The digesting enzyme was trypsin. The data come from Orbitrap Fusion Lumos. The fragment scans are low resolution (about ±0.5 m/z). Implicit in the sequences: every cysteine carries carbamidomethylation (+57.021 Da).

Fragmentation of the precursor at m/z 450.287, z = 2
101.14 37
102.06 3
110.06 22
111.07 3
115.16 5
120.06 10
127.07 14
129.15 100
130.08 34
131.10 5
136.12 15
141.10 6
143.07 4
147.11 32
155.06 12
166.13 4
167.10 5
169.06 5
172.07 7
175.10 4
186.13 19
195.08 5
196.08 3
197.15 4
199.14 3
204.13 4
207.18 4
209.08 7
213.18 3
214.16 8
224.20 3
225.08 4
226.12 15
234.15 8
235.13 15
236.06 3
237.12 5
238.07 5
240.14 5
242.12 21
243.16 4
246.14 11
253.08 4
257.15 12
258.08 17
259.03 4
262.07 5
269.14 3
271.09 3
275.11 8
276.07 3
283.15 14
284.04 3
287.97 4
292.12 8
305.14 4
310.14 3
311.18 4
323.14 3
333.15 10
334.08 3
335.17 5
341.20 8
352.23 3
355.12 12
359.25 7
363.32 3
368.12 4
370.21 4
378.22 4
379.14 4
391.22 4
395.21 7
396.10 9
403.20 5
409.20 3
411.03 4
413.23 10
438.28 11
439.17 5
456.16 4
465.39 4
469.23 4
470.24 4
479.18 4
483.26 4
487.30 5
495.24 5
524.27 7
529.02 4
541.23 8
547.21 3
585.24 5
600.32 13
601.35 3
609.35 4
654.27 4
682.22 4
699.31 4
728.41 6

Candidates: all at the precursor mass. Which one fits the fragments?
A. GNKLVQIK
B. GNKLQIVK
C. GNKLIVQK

Best fit: B

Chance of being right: 99%
Annotated peaks:
| m/z | ion |
|---|---|
| 147.11 | y1 |
| 246.14 | y2 |
| 359.25 | y3 |
| 487.30 | y4 |
| 600.32 | y5 |
| 172.07 | b2 |
| 413.23 | b4 |
| 541.23 | b5 |
| 654.27 | b6 |
| 129.15 | y1-H2O |
| 155.06 | b2-NH3 |
| 283.15 | b3-NH3 |
| 395.21 | b4-H2O |
| 396.10 | b4-NH3 |
| 524.27 | b5-NH3 |
| 601.35 | y5 M+1 |